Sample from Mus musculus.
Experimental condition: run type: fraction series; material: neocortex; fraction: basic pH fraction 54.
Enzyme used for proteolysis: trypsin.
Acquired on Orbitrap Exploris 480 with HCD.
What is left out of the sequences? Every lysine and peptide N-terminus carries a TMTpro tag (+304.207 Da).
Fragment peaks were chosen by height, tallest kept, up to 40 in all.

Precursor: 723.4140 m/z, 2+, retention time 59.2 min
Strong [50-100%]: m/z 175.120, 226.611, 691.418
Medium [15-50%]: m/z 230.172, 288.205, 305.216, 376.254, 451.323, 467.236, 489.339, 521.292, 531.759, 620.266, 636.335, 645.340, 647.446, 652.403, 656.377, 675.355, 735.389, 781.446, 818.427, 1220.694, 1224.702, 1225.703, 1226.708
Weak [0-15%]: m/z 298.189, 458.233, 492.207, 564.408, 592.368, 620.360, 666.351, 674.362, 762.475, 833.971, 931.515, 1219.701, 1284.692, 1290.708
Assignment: SEVDM(+15.99)LK [90%]
PTMs: oxidation on M5; Matched intensity: 30%; Bond coverage: 5 of 6; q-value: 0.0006; From protein: Annexin A2 (Anxa2, P07356); Position in protein: 296-302; Taxon: Mus musculus; Precursor neutral mass: 1444.813 Da
Peak assignments:
y1	451.323
y2	564.408
b2	521.292
b3	620.360
b4	735.389
y3-CH4SO	647.446
y4-CH4SO	762.475
b5-CH4SO	818.427
b6-CH4SO	931.515
a3	592.368
precursor-CH4SO^2	691.418
whole tag	305.216